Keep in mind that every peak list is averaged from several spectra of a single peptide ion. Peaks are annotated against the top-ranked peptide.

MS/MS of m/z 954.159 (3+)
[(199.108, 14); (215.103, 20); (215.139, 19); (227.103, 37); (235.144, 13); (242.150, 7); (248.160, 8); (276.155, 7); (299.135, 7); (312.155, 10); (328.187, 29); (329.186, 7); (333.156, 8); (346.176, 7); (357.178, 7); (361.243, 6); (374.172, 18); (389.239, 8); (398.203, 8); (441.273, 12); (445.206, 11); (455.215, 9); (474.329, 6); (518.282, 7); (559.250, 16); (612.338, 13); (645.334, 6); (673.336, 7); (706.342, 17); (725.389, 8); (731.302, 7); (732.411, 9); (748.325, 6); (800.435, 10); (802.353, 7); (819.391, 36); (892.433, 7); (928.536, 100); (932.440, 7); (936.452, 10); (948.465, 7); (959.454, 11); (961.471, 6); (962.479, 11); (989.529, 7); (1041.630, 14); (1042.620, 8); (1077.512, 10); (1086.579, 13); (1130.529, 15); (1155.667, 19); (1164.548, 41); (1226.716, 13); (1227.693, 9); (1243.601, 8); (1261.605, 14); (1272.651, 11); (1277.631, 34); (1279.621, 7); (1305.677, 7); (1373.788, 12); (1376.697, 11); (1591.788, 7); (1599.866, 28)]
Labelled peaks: 235.144 = a2, 248.160 = y2, 333.156 = int FAN, 361.243 = y3, 374.172 = int PEF, 445.206 = int PEFA, 455.215 = int PVEE, 474.329 = y4, 559.250 = int PEFAN, 731.302 = b7-NH3, 732.411 = y6, 748.325 = b7, 800.435 = y14^2, 802.353 = b8-NH3, 928.536 = y8, 932.440 = b9, 948.465 = p-NH3^3, 1041.630 = y9, 1042.620 = y9 M+1, 1130.529 = b11-H2O, 1155.667 = y10, 1226.716 = y11, 1243.601 = b12-H2O, 1261.605 = b12, 1373.788 = y12, 1599.866 = y14
First choice: YVNN(deam)ANAALESLPEFANLPVEELITK - uncertain / YVN(deam)NANAALESLPEFANLPVEELITK - outside chance / YVNNAN(deam)AALESLPEFANLPVEELITK - outside chance
From protein: Superoxide dismutase [Mn] (sodA, P00448)
Residues: 35-60
Protein's organism: Escherichia coli

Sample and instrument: The sample was obtained from Escherichia coli. Fragmentation type: HCD.